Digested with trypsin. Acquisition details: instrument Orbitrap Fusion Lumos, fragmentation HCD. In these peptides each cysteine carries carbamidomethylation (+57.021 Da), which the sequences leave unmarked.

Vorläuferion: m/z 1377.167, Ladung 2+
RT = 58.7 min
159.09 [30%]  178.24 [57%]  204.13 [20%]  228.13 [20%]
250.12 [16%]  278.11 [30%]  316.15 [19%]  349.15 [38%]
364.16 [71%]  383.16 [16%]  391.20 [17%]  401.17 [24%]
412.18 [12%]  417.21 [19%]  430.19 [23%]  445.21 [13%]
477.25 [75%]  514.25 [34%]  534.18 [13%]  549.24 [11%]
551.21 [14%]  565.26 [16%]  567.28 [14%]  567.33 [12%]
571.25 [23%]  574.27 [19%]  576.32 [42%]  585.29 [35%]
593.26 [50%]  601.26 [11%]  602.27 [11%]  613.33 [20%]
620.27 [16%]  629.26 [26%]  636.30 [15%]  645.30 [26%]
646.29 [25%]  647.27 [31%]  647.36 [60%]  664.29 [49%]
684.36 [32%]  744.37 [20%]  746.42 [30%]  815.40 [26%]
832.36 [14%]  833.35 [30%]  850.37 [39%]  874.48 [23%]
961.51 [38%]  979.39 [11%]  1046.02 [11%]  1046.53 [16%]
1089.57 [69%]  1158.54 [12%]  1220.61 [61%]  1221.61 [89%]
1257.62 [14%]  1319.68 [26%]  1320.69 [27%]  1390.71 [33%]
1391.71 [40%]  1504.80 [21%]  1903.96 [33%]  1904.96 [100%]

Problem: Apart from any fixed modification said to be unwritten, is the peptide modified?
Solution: No, there is none to report.

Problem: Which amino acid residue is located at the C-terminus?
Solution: K, lysine.

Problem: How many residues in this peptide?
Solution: It has 27 residues.

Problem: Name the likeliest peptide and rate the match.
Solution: SDLNYAWPSSEIAVMGASGAVAVLCGK
Estimated probability: 99%

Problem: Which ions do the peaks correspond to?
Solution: {"immonium W": 159.09, "y2": 204.13, "LN internal": 228.13, "NY-28 internal": 250.12, "NY internal": 278.11, "b3": 316.15, "NYA internal": 349.15, "y3": 364.16, "LNY internal": 391.20, "PSSE internal": 401.17, "b4-18": 412.18, "b4": 430.19, "y4": 477.25, "PSSEI internal": 514.25, "a5": 565.26, "y5": 576.32, "PSSEIA internal": 585.29, "b5": 593.26, "a6": 636.30, "b6-18": 646.29, "b6-17": 647.27, "y6": 647.36, "b6": 664.29, "y7": 746.42, "b7-18": 832.36, "b7-17": 833.35, "b7": 850.37, "y9": 874.48, "y10": 961.51, "y12": 1089.57, "y13": 1220.61, "y13+i": 1221.61, "y14": 1319.68, "y14+i": 1320.69, "y15": 1390.71, "y15+i": 1391.71, "y20": 1903.96}

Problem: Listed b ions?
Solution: b3, b4, b5, b6 and b7.

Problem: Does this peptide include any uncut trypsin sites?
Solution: None present.